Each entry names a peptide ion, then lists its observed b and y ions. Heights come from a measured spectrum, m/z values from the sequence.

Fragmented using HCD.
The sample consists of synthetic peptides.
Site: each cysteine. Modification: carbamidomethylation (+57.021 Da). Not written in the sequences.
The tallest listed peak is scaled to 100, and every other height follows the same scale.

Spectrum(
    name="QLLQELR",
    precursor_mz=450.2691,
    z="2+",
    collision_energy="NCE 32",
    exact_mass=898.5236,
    ions=[(658.388, 100, "y5"), (545.304, 70, "y4"), (417.246, 42, "y3"), (175.119, 35, "y1"), (288.203, 26, "y2"), (242.150, 18, "b2"), (771.472, 11, "y6"), (329.698, 5, "y5++"), (355.234, 5, "b3"), (273.156, 1, "y4++")]
)

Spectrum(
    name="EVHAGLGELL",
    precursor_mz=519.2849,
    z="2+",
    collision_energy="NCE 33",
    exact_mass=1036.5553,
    ions=[(793.384, 100, "b8"), (132.102, 31, "y1"), (664.341, 21, "b7"), (245.186, 19, "y2"), (906.468, 19, "b9"), (607.320, 18, "b6"), (366.177, 15, "b3"), (437.214, 15, "b4"), (494.236, 11, "b5"), (397.196, 5, "b8++")]
)

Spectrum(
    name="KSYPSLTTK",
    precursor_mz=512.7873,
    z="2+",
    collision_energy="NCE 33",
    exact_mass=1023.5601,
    ions=[(646.377, 100, "y6"), (896.472, 61, "y8"), (809.440, 37, "y7"), (349.208, 22, "y3"), (248.160, 20, "y2"), (147.113, 18, "y1"), (379.198, 10, "b3"), (549.324, 10, "y5"), (878.462, 10, "b8"), (216.134, 9, "b2"), (462.292, 8, "y4"), (323.692, 6, "y6++"), (676.366, 5, "b6"), (405.224, 4, "y7++"), (777.414, 4, "b7"), (563.282, 3, "b5")]
)

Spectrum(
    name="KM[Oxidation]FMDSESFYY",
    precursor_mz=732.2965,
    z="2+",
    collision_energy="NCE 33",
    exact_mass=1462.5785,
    ions=[(345.145, 100, "y2"), (182.081, 74, "y1"), (972.380, 67, "b8"), (1119.448, 62, "b9"), (885.348, 37, "b7"), (669.273, 31, "b5"), (756.305, 15, "b6"), (554.247, 11, "b4"), (486.694, 9, "b8++")]
)

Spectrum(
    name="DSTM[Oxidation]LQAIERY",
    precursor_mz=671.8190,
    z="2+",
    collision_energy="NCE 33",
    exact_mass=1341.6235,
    ions=[(779.405, 100, "y6"), (651.346, 98, "y5"), (892.489, 93, "y7"), (467.225, 41, "y3"), (580.309, 41, "y4"), (338.182, 26, "y2"), (451.149, 22, "b4"), (182.081, 17, "y1"), (1039.524, 14, "y8"), (564.233, 12, "b5"), (203.066, 8, "b2"), (304.114, 6, "b3"), (1140.572, 4, "y9")]
)

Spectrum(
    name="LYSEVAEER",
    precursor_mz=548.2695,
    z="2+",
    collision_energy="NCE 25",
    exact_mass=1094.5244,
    ions=[(819.384, 100, "y7"), (277.155, 27, "b2"), (504.241, 20, "y4"), (603.310, 16, "y5"), (982.448, 11, "y8"), (732.352, 10, "y6"), (364.187, 5, "b3"), (433.204, 4, "y3"), (491.727, 4, "y8++"), (304.162, 3, "y2"), (493.229, 3, "b4"), (175.119, 2, "y1"), (410.196, 2, "y7++"), (592.298, 2, "b5")]
)

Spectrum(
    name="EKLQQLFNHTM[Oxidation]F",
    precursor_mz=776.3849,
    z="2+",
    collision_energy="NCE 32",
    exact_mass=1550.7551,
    ions=[(371.229, 100, "b3"), (551.228, 46, "y4"), (258.145, 43, "b2"), (665.271, 39, "y5"), (812.340, 39, "y6"), (925.424, 37, "y7"), (313.122, 35, "y2"), (414.169, 31, "y3"), (1294.625, 26, "y10"), (1053.482, 20, "y8"), (620.328, 19, "b10++"), (1181.541, 19, "y9"), (499.287, 15, "b4"), (569.804, 15, "b9++"), (1138.600, 15, "b9"), (740.430, 11, "b6"), (1001.541, 11, "b8"), (627.346, 9, "b5"), (693.845, 9, "b11++"), (711.864, 7, "y11++"), (166.086, 6, "y1"), (887.499, 6, "b7"), (1239.648, 6, "b10")]
)

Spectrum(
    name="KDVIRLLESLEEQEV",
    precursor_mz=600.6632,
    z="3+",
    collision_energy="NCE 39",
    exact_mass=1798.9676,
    ions=[(118.086, 100, "y1"), (527.816, 86, "b9++"), (648.880, 69, "b11++"), (584.358, 58, "b10++"), (967.594, 51, "b8"), (1054.625, 51, "b9"), (1167.710, 31, "b10"), (713.401, 29, "b12++"), (838.551, 28, "b7"), (1296.752, 28, "b11"), (484.300, 25, "b8++"), (244.129, 20, "b2"), (725.467, 18, "b6"), (612.383, 15, "b5"), (419.779, 14, "b7++"), (1425.795, 14, "b12"), (343.198, 11, "b3"), (247.129, 9, "y2"), (777.430, 8, "b13++"), (306.695, 5, "b5++")]
)

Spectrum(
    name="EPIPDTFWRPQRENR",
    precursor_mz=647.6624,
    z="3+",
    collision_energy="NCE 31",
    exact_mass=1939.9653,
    ions=[(801.400, 100, "y12++"), (695.360, 23, "y10++"), (175.119, 10, "y1"), (227.103, 10, "b2"), (857.942, 9, "y13++"), (752.874, 7, "y11++"), (289.162, 6, "y2"), (883.934, 5, "b14++"), (571.302, 4, "y8++"), (702.364, 4, "y5"), (400.212, 3, "y6++"), (644.837, 3, "y9++"), (906.469, 3, "y14++"), (340.187, 2, "b3"), (478.263, 2, "y7++"), (620.311, 2, "b10++"), (762.391, 2, "b12++"), (799.417, 2, "y6"), (418.204, 1, "y3"), (552.266, 1, "b5")]
)

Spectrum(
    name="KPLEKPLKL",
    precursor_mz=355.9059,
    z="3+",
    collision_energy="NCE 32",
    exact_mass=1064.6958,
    ions=[(260.197, 100, "y2"), (339.239, 89, "b3"), (470.334, 80, "y4"), (468.282, 46, "b4"), (235.670, 37, "y4++"), (727.471, 34, "y6"), (840.555, 29, "y7"), (596.377, 23, "b5"), (373.281, 20, "y3"), (469.308, 20, "y8++"), (132.102, 17, "y1"), (403.760, 17, "b7++"), (598.429, 14, "y5"), (226.155, 11, "b2"), (420.781, 6, "y7++"), (806.513, 6, "b7")]
)

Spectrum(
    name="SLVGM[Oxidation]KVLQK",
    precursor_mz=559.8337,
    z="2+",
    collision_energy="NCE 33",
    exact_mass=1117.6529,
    ions=[(201.123, 100, "b2"), (819.476, 59, "y7"), (459.776, 44, "y8++"), (918.544, 38, "y8"), (147.113, 32, "y1"), (410.241, 18, "y7++"), (388.255, 16, "y3"), (487.324, 14, "y4"), (615.419, 13, "y5"), (275.171, 11, "y2"), (731.412, 11, "b7"), (300.192, 8, "b3"), (844.496, 8, "b8"), (762.454, 7, "y6"), (357.213, 5, "b4"), (516.318, 5, "y9++"), (632.344, 5, "b6"), (381.731, 4, "y6++"), (972.555, 4, "b9"), (504.249, 3, "b5")]
)

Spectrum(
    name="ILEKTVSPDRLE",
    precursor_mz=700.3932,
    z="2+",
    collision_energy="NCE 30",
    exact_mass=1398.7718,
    ions=[(916.473, 100, "y8"), (716.357, 75, "y6"), (815.426, 58, "y7"), (522.788, 42, "y9++"), (587.309, 42, "y10++"), (227.175, 38, "b2"), (629.325, 38, "y5"), (643.851, 29, "y11++"), (1044.568, 25, "y9"), (1173.611, 25, "y10"), (356.218, 17, "b3"), (585.361, 17, "b5"), (417.246, 12, "y3"), (484.313, 12, "b4"), (148.060, 8, "y1"), (626.867, 8, "b11++"), (684.429, 8, "b6"), (771.461, 8, "b7")]
)

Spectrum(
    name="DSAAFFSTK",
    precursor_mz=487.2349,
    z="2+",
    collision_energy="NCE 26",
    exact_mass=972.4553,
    ions=[(700.366, 100, "y6"), (771.404, 82, "y7"), (629.329, 77, "y5"), (203.066, 38, "b2"), (482.261, 32, "y4"), (274.103, 24, "b3"), (335.193, 19, "y3"), (345.140, 12, "b4"), (248.160, 8, "y2"), (147.113, 4, "y1"), (315.168, 3, "y5++"), (386.205, 3, "y7++"), (429.721, 3, "y8++"), (492.209, 2, "b5"), (858.436, 2, "y8"), (350.687, 1, "y6++")]
)